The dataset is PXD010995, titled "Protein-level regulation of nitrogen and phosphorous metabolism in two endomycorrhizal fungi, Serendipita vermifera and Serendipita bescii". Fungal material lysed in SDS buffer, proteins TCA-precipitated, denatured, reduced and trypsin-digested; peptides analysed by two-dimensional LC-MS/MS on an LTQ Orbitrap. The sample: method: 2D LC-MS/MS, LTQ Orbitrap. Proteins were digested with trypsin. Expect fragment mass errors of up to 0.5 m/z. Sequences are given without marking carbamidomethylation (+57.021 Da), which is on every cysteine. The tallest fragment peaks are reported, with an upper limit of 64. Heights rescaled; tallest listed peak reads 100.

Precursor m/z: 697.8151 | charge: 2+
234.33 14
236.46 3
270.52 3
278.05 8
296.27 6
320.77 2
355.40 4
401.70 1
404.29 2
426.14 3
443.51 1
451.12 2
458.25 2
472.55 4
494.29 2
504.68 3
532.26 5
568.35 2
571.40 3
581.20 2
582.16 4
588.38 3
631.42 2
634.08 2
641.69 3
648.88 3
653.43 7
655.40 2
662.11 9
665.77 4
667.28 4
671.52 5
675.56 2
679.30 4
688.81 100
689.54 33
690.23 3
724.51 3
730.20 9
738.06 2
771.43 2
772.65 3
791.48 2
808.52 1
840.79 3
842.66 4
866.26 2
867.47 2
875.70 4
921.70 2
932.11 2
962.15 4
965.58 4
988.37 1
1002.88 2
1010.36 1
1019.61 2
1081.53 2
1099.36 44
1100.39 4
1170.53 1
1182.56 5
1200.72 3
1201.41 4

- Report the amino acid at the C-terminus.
  Lysine [K].

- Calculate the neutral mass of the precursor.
  Computed: 1393.616 Da. Method: (m/z − 1.00728) × 2.

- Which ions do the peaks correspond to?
  234.33 (y2 +SK) | 724.51 (y8) | 1200.72 (y12) | 296.27 (b3 +GHT) | 671.52 (b6 +PYD) | 653.43 (b6-H2O) | 688.81 (p-H2O++)

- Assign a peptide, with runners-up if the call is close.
  GHTPYDSAASSSSK (98%)

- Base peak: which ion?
  mz=688.81; ion=p-H2O++; description=the whole peptide after loss of water

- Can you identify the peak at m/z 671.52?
  mz=671.52; ion=b6; description=the first 6 residues (GHTPYD), charge 1+

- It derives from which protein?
  Peptidase A1 domain-containing protein (M408DRAFT_297436, A0A0C2WXA8), residues 138 to 151.

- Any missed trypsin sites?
  No missed cleavages.